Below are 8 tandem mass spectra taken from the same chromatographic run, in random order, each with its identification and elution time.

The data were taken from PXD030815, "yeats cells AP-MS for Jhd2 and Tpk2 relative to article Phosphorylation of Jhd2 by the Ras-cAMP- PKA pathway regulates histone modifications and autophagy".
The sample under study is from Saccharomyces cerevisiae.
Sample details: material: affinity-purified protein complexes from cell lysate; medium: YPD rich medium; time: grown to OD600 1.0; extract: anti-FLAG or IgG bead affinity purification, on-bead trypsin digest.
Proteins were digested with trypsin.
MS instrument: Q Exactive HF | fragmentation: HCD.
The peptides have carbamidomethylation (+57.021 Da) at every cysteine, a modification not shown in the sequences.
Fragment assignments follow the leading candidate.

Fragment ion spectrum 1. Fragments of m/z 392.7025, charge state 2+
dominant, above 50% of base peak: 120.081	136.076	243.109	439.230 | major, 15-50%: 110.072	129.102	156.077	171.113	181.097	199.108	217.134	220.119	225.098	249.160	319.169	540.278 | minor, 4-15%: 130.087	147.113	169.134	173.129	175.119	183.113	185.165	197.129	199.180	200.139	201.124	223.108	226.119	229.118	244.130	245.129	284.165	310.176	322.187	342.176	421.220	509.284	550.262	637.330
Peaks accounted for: 156.077 -> y1, 243.109 -> y2, 342.176 -> y3, 439.230 -> y4, 220.119 -> y4++, 540.278 -> y5, 637.330 -> y6, 319.169 -> y6++, 245.129 -> b2, 225.098 -> y2-H2O, 421.220 -> y4-H2O, 217.134 -> a2, 169.134 -> internal PV-CO, 171.113 -> internal PT-CO, 181.097 -> internal PT-H2O, 197.129 -> internal PV, 199.108 -> internal PT, 110.072 -> imm. H, 120.081 -> imm. F
Top hit: FPTPVSH
P(correct): 0.99
Lower-ranked matches: n/a
RT (min): 13.3

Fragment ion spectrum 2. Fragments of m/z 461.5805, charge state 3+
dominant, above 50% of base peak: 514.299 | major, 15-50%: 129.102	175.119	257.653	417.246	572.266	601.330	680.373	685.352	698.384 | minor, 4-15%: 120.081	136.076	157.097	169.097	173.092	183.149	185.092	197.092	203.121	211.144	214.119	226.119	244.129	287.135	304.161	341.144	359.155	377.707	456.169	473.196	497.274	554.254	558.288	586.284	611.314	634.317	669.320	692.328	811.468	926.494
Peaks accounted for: 175.119 -> y1, 304.161 -> y2, 417.246 -> y3, 514.299 -> y4, 257.653 -> y4++, 601.330 -> y5, 698.384 -> y6, 811.468 -> y7, 926.494 -> y8, 214.119 -> b2, 572.266 -> b5, 685.352 -> b6, 287.135 -> y2-NH3, 497.274 -> y4-NH3, 680.373 -> y6-H2O, 197.092 -> b2-NH3, 554.254 -> b5-H2O, 157.097 -> internal PS-CO, 183.149 -> internal LP-CO, 185.092 -> internal PS, 211.144 -> internal LP, 244.129 -> internal N(deam)K, 359.155 -> internal N(deam)KD, 473.196 -> internal NN(deam)KD
Top hit: VNN(deam)KDLPSPIER
P(correct): 0.95
Lower-ranked matches: n/a
RT (min): 13.3

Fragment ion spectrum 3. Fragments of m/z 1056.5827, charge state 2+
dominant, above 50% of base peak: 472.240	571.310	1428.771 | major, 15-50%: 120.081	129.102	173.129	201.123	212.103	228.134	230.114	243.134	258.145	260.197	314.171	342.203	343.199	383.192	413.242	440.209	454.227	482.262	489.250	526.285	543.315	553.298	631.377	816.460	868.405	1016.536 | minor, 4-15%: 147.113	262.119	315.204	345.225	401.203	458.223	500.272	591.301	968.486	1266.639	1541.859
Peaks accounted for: 147.113 -> y1, 260.197 -> y2, 631.377 -> y6, 816.460 -> y8, 1016.536 -> y10, 1428.771 -> y14, 1541.859 -> y15, 230.114 -> b3, 343.199 -> b4, 472.240 -> b5, 571.310 -> b6, 129.102 -> y1-H2O, 212.103 -> b3-H2O, 454.227 -> b5-H2O, 553.298 -> b6-H2O, 315.204 -> a4, 543.315 -> a6, 173.129 -> internal SI-CO, 201.123 -> internal SI, 228.134 -> internal LN, 243.134 -> internal LE, 314.171 -> internal ALE, 342.203 -> internal LEV, 401.203 -> internal SALE, 413.242 -> internal ALEV
Top hit: ASALEVIPTTLAENAGLNSIK
P(correct): 0.99
Lower-ranked matches: n/a
RT (min): 57.1

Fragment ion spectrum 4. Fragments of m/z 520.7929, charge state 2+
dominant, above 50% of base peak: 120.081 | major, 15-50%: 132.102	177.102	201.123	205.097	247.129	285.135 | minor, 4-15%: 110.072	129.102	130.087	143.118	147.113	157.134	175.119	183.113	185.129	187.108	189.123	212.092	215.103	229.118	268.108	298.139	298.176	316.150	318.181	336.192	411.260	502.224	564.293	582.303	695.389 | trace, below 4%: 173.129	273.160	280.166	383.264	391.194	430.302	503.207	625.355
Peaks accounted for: 132.102 -> y1, 247.129 -> y2, 285.135 -> b2, 582.303 -> b5, 695.389 -> b6, 229.118 -> y2-H2O, 564.293 -> b5-H2O, 173.129 -> internal SL-CO, 183.113 -> internal SL-H2O, 187.108 -> internal VD-CO, 201.123 -> internal SL, 215.103 -> internal VD, 280.166 -> internal PSL-H2O, 298.176 -> internal PSL, 411.260 -> internal PSLL, 625.355 -> internal PSLLVD, 110.072 -> imm. H, 120.081 -> imm. F
Top hit: FHPSLLVDL
P(correct): 0.99
Lower-ranked matches: n/a
RT (min): 55.2

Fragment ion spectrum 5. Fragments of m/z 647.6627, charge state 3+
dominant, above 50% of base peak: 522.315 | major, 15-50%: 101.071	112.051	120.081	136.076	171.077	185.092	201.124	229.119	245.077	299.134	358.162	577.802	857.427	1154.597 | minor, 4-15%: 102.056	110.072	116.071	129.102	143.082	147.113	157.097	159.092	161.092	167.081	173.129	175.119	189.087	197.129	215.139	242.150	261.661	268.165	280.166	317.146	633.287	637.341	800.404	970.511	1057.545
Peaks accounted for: 175.119 -> y1, 522.315 -> y4, 261.661 -> y4++, 637.341 -> y5, 800.404 -> y6, 857.427 -> y7, 970.511 -> y8, 1057.545 -> y9, 1154.597 -> y10, 577.802 -> y10++, 189.087 -> b2, 317.146 -> b3, 171.077 -> b2-H2O, 299.134 -> b3-H2O, 161.092 -> a2, 157.097 -> internal PS-CO, 167.081 -> internal PS-H2O, 173.129 -> internal SI-CO, 185.092 -> internal PS, 201.124 -> internal SI, 229.119 -> internal LD, 242.150 -> internal QL, 245.077 -> internal DE, 358.162 -> internal LDE, 633.287 -> internal PSIGYD, 101.071 -> imm. Q, 102.056 -> imm. E, 110.072 -> imm. H, 136.076 -> imm. Y
Top hit: STQLDEIPSIGYDPHLR
P(correct): 0.99
Lower-ranked matches: n/a
RT (min): 44.2

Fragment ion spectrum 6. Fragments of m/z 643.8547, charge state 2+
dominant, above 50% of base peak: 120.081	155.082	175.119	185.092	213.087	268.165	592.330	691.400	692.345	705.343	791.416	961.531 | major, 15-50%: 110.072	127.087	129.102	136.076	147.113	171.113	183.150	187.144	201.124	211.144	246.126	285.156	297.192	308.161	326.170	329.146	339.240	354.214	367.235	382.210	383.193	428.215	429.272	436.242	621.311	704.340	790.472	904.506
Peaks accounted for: 147.113 -> y1, 436.242 -> y4, 592.330 -> y6, 691.400 -> y7, 790.472 -> y8, 904.506 -> y9, 961.531 -> y10, 213.087 -> b2, 326.170 -> b3, 383.193 -> b4, 129.102 -> y1-H2O, 308.161 -> b3-H2O, 185.092 -> a2, 268.165 -> internal PLG, 285.156 -> internal LGN, 382.210 -> internal PLGN
Top hit: DPLGNVVGVTSTK
P(correct): 0.90
Lower-ranked matches: n/a
RT (min): 28.4

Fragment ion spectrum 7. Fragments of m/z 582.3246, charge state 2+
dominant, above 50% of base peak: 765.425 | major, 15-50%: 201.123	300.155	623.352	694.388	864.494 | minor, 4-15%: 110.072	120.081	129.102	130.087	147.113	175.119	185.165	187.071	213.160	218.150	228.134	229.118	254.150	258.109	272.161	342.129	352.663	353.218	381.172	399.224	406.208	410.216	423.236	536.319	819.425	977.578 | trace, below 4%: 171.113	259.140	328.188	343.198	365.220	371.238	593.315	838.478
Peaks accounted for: 175.119 -> y1, 423.236 -> y3, 536.319 -> y4, 623.352 -> y5, 694.388 -> y6, 765.425 -> y7, 864.494 -> y8, 977.578 -> y9, 187.071 -> b2, 300.155 -> b3, 399.224 -> b4, 259.140 -> y2-NH3, 406.208 -> y3-NH3, 272.161 -> a3, 171.113 -> internal VA, 185.165 -> internal LV-CO, 201.123 -> internal SI, 213.160 -> internal LV, 229.118 -> internal DL, 328.188 -> internal DLV, 343.198 -> internal AASI, 120.081 -> imm. F
Top hit: ADLVAASIFTR
P(correct): 0.99
Lower-ranked matches: n/a
RT (min): 45.4

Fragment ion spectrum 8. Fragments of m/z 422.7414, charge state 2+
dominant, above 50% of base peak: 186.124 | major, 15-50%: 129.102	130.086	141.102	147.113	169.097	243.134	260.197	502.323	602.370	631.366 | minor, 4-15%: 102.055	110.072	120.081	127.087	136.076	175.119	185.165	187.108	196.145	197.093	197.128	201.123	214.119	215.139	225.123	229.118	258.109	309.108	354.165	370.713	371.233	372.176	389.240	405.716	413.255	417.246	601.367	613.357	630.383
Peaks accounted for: 147.113 -> y1, 260.197 -> y2, 389.240 -> y3, 502.323 -> y4, 631.366 -> y5, 214.119 -> b2, 129.102 -> y1-H2O, 130.086 -> y1-NH3, 371.233 -> y3-H2O, 613.357 -> y5-H2O, 197.093 -> b2-NH3, 186.124 -> a2, 201.123 -> internal VE-CO, 215.139 -> internal EL-CO, 225.123 -> internal EL-H2O, 229.118 -> internal VE, 243.134 -> internal EL, 354.165 -> internal ELE-H2O, 372.176 -> internal ELE, 102.055 -> imm. E
Top hit: NVELELK
P(correct): 0.99
Lower-ranked matches: n/a
RT (min): 15.6